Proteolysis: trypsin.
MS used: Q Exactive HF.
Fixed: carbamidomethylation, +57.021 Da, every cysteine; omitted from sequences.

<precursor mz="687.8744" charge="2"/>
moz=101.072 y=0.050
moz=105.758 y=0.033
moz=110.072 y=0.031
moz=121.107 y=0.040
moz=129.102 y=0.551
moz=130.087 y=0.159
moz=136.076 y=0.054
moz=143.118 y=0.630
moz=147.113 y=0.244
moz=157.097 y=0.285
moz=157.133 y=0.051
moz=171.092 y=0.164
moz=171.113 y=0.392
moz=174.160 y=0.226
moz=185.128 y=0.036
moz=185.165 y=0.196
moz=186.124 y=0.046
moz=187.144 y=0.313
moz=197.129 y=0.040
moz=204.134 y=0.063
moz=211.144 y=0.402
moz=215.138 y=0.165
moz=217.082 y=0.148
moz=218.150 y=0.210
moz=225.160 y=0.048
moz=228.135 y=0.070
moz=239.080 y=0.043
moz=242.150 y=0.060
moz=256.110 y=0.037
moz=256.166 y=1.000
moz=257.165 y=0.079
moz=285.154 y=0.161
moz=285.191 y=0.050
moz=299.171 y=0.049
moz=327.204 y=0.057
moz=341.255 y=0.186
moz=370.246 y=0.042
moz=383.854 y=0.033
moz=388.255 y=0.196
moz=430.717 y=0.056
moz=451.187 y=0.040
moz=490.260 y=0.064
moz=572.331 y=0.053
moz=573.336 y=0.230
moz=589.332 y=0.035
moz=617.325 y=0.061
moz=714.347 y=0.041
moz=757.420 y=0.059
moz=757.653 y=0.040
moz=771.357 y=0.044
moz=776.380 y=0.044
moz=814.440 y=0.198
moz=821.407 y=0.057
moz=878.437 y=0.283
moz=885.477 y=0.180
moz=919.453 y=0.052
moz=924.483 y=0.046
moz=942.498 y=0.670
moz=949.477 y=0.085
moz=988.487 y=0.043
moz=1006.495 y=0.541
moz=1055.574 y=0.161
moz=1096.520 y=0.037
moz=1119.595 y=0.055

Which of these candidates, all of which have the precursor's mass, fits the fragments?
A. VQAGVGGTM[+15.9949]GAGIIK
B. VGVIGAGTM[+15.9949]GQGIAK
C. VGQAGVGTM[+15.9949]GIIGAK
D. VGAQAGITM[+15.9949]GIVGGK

B fits best. The counts of b and y ions that match are 3 for A, 11 for B, 5 for C and 4 for D.

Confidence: secure
Matched peaks: 147.113 = y1, 218.150 = y2, 388.255 = y4, 573.336 = y6, 821.407 = y8, 878.437 = y9, 949.477 = y10, 1006.495 = y11, 1119.595 = y12, 157.097 = b2, 256.166 = b3, 130.087 = y1-NH3, 370.246 = y4-H2O, 757.420 = y8-CH4SO, 814.440 = y9-CH4SO, 430.717 = y9-H2O^2, 885.477 = y10-CH4SO, 942.498 = y11-CH4SO, 988.487 = y11-H2O, 129.102 = a2, 143.118 = int(IG-CO), 157.133 = int(IA-CO), 171.113 = int(IG), 185.128 = int(IA), 242.150 = int(IGA), 299.171 = int(QGI), 327.204 = int(GVIG), 101.072 = imm(Q)